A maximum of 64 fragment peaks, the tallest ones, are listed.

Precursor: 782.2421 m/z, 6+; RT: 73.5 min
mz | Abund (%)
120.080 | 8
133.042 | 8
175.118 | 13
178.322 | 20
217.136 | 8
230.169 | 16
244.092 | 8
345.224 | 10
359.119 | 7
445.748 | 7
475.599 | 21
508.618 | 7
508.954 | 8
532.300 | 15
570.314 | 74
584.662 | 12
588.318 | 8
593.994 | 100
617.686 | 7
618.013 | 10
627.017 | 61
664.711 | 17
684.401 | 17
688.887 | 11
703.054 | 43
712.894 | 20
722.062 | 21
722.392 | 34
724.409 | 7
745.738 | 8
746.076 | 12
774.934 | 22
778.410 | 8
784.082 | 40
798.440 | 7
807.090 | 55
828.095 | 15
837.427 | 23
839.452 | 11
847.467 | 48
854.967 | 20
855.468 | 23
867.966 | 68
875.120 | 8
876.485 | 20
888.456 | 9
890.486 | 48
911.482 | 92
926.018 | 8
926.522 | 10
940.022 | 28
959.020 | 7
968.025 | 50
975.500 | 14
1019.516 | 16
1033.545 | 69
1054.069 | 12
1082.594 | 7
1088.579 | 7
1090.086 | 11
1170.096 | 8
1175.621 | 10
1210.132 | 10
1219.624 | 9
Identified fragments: 175.118 [y1] | 345.224 [y3] | 684.401 [y6] | 847.467 [y7] | 1019.516 [y9] | 688.887 [y10++] | 724.409 [y11++] | 774.934 [y12++] | 839.452 [y13++] | 867.966 [y14++] | 911.482 [y15++] | 968.025 [y16++] | 1033.545 [y17++] | 1090.086 [y18++] | 1170.096 [y19++] | 712.894 [b11++] | 475.599 [b11+++] | 508.618 [b12+++] | 532.300 [b13+++] | 854.967 [b14++] | 570.314 [b14+++] | 890.486 [b15++] | 593.994 [b15+++] | 940.022 [b16++] | 627.017 [b16+++] | 664.711 [b17+++] | 1054.069 [b18++] | 703.054 [b18+++] | 1082.594 [b19++] | 722.062 [b19+++] | 745.738 [b20+++] | 1175.621 [b21++] | 784.082 [b21+++] | 837.427 [b22+++] | 875.120 [b23+++] | 959.020 [y16-H2O++] | 244.092 [int DGA] | 359.119 [int DGAD] | 133.042 [immonium C(cam)] | 230.169 [tag ion] | 508.954 [b12+++ iso1] | 722.392 [b19+++ iso1] | 746.076 [b20+++ iso1] | 855.468 [b14++ iso1]
Best hit: K(tmt)PRPTRAEGSDVANAVLDGADC(cam)IMLSGETAK(tmt)GDYPLEAVR
Assignment confidence: firm
Other contenders: none close
PTMs: a TMT 6/10/11-plex tag on K1, carbamidomethylation on C22 and a TMT 6/10/11-plex tag on K31; Calculated mass: 4687.4104 Da; Mass error: -0.3 ppm; Matched intensity: 82%; Backbone bonds with an ion: 25 of 39; Species: Homo sapiens; Stretches of unproven order: K1-D11, G32-D33, P35-E37, A38-V39

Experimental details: Source species: Homo sapiens. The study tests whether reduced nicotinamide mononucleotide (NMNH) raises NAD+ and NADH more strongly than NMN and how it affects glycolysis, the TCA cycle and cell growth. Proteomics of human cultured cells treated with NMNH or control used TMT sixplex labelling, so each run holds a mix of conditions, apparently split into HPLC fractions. Sample details: material: cultured cells. Proteins were proteolysed with trypsin. The fragmentation method was HCD, and the measurements were made on Orbitrap Fusion Lumos.